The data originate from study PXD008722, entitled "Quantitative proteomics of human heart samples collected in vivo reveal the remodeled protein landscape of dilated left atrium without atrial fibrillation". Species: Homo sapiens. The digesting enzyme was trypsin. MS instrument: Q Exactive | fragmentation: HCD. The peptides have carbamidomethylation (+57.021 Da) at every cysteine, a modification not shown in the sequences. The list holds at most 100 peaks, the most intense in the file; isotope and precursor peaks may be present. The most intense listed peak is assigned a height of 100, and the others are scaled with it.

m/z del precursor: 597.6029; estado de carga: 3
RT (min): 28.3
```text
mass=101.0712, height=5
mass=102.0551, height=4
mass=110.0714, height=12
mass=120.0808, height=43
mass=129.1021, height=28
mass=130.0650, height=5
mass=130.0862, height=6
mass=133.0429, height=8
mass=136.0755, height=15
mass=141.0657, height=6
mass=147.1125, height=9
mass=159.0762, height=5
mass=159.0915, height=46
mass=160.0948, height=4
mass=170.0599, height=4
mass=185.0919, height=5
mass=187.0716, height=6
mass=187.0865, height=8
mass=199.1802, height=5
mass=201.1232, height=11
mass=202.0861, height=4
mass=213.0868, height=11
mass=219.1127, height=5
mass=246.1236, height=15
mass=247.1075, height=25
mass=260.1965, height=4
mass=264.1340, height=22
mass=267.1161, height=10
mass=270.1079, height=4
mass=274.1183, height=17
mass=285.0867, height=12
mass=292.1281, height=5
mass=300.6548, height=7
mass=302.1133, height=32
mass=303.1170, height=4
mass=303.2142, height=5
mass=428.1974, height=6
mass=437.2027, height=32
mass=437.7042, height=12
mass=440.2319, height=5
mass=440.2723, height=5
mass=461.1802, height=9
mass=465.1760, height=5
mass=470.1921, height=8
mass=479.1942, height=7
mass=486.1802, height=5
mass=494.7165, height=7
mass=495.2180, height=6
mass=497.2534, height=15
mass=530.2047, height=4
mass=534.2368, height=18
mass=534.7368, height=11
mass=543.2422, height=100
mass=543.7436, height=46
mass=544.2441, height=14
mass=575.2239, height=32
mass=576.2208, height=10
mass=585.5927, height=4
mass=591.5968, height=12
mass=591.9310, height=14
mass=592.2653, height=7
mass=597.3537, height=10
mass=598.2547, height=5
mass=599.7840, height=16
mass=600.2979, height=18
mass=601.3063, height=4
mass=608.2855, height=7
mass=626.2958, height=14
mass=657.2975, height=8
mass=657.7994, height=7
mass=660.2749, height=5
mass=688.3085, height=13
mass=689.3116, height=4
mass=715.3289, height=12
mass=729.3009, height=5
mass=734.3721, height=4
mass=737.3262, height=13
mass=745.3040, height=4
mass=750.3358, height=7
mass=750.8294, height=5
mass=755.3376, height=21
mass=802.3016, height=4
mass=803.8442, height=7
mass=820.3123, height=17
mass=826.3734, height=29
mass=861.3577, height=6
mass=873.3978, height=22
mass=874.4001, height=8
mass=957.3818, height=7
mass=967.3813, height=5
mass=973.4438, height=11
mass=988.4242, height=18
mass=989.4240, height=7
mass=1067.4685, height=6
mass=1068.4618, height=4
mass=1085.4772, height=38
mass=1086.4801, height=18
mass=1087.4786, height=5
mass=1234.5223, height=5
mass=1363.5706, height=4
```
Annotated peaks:
mz,ion
147.11,y1 +K
303.21,y2 +R
440.27,y3 +H
600.30,y4 +C
300.65,y4++
715.33,y5 +D
873.40,y7 +GT
437.20,y7++
988.42,y8 +D
494.72,y8++
1085.48,y9 +P
543.24,y9++
599.78,y10++ +I
657.30,y11++ +D
750.34,y12++ +W
292.13,b2 +QY
129.10,y1-H2O
130.09,y1-NH3
428.20,y7-H2O++
1067.47,y9-H2O
534.24,y9-H2O++
274.12,b2-H2O
461.18,b3-NH3
575.22,b4-H2O
688.31,b5-H2O
101.07,a1
264.13,a2
591.60,precursor-H2O+++
591.93,precursor-NH3+++
141.07,internal GT-H2O
159.08,internal GT
185.09,internal PD-CO
213.09,internal PD
270.11,internal PDG
302.11,internal WD
465.18,internal YWD
486.18,internal PDGTD
110.07,immonium H
133.04,immonium C(cam)
136.08,immonium Y
159.09,immonium W
160.09,immonium W 13C
303.12,internal WD 13C
437.70,y7++ 13C
495.22,y8++ 13C
534.74,y9-H2O++ 13C
543.74,y9++ 13C
544.24,y9++ 13C2
592.27,precursor-NH3+++ 13C
601.31,y4 13C
657.80,y11++ 13C
689.31,b5-H2O 13C
874.40,y7 13C
989.42,y8 13C
1086.48,y9 13C
1087.48,y9 13C2
Sequence: QYWDIPDGTDCHRK
Assignment confidence: 99%
Mods: only the fixed ones
Mass error: +1.5 ppm
Backbone bonds with an ion: 11 of 13
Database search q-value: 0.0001
Observed mass: 1789.787 Da
Order taken from the database: Q1-Y2, G8-T9